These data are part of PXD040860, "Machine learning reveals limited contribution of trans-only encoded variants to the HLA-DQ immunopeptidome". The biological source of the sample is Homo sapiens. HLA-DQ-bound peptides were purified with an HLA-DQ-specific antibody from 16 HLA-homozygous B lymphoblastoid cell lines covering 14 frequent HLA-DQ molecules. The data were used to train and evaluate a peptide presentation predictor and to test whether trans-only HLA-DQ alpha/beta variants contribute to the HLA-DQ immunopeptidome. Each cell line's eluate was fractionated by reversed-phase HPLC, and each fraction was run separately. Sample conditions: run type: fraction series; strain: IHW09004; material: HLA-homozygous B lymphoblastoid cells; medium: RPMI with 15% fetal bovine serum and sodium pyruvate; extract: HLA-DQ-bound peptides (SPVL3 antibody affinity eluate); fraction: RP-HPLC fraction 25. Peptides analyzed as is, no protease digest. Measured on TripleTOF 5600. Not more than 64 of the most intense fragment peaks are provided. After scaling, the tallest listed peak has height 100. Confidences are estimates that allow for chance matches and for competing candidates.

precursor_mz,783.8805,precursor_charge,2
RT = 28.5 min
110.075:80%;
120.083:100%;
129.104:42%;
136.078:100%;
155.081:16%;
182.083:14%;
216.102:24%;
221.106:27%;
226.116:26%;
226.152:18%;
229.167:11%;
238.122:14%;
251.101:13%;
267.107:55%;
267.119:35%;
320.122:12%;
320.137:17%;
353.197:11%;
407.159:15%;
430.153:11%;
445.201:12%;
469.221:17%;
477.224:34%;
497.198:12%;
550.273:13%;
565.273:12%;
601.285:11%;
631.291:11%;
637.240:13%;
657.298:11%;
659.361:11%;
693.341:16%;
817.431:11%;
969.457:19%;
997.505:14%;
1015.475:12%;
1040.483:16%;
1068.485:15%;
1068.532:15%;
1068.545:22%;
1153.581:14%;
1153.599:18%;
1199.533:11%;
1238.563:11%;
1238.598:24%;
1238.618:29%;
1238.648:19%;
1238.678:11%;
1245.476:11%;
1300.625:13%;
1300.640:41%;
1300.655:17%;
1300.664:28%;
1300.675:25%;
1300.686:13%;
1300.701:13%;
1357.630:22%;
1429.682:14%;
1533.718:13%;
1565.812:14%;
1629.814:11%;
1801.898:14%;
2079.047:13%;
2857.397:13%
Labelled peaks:
110.075 → a1
120.083 → imm(F)
136.078 → imm(Y)
182.083 → y1
267.107 → b2
320.137 → b3-18
693.341 → b12^2+
1015.475 → y8
1068.485 → b9
1238.618 → b11
1300.655 → y11
1429.682 → y12
Interpretation: HEATLRCWALGFY
Estimated probability: 0.99
Other possibilities: nothing close
Modifications: none | Formula: C73H103N19O18S | Theoretical neutral mass: 1565.7449 Da | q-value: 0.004 | Observed mass: 1565.746 Da